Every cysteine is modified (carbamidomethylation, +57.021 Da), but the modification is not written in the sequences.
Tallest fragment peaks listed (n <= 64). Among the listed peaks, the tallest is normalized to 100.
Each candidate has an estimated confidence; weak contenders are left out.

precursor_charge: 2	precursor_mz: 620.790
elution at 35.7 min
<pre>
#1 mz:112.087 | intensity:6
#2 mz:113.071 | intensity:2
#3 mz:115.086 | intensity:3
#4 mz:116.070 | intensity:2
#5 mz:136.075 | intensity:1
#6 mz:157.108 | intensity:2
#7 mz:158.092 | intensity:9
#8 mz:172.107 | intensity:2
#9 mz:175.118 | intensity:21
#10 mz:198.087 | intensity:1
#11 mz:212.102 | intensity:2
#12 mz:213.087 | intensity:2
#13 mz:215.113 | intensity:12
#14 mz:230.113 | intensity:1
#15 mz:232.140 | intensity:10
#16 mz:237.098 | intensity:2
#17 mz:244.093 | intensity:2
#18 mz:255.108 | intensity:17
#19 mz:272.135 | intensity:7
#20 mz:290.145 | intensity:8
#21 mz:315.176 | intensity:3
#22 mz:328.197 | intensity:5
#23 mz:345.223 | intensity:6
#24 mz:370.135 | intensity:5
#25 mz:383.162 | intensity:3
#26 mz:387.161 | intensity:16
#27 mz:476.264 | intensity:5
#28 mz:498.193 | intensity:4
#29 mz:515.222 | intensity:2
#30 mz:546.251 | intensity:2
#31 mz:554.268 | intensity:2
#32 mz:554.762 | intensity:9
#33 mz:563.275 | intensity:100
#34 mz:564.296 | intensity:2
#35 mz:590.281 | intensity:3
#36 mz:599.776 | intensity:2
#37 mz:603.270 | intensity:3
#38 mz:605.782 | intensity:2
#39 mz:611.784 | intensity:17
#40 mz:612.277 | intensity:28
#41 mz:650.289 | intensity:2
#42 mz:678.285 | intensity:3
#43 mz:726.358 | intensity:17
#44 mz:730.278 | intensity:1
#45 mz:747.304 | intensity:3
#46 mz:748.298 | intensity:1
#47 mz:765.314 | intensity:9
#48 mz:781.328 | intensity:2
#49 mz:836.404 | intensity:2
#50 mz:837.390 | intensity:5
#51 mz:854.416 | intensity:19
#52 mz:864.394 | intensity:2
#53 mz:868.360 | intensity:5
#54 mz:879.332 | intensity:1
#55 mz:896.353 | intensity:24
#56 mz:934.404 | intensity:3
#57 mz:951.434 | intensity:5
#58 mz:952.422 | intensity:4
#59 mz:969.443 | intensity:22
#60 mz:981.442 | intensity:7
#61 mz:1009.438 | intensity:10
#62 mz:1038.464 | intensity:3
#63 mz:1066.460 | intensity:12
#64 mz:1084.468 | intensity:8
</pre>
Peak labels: 175.118 (y1), 232.140 (y2), 345.223 (y3), 476.264 (y4), 726.358 (y6), 854.416 (y7), 969.443 (y8), 563.275 (y9²⁺), 272.135 (b2), 387.161 (b3), 515.222 (b4), 678.285 (b5), 765.314 (b6), 383.162 (b6²⁺), 896.353 (b7), 1009.438 (b8), 1066.460 (b9), 157.108 (y1-H2O), 158.092 (y1-NH3), 215.113 (y2-NH3), 328.197 (y3-NH3), 836.404 (y7-H2O), 837.390 (y7-NH3), 951.434 (y8-H2O), 952.422 (y8-NH3), 554.268 (y9-H2O²⁺), 554.762 (y9-NH3²⁺), 255.108 (b2-NH3), 370.135 (b3-NH3), 498.193 (b4-NH3), 747.304 (b6-H2O), 879.332 (b7-NH3), 650.289 (a5), 868.360 (a7), 981.442 (a8), 1038.464 (a9), 611.784 (prec-H2O²⁺), 612.277 (prec-NH3²⁺), 244.093 (internal DQ), 112.087 (Imm-R-NH3), 136.075 (Imm-Y)
Suggested sequence: DRDQYSMIGR (0.99)
Modified residues: none; Formula: C50H81N17O18S; Monoisotopic mass: 1239.5666 Da; Share of listed intensity explained: 88%; Bond coverage: 9 of 9; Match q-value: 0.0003; Measured neutral mass: 1239.565 Da; Order taken from the database: none

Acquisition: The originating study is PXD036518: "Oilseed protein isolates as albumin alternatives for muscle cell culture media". Sample details: organism: Brassica napus; material: rapeseed protein isolate; extract: alkaline extraction, acid precipitation, soluble at pH 7.2, ultrafiltration 3 kDa. Enzymatic digestion was performed using trypsin. Instrument and fragmentation method: Orbitrap Exploris 480, HCD.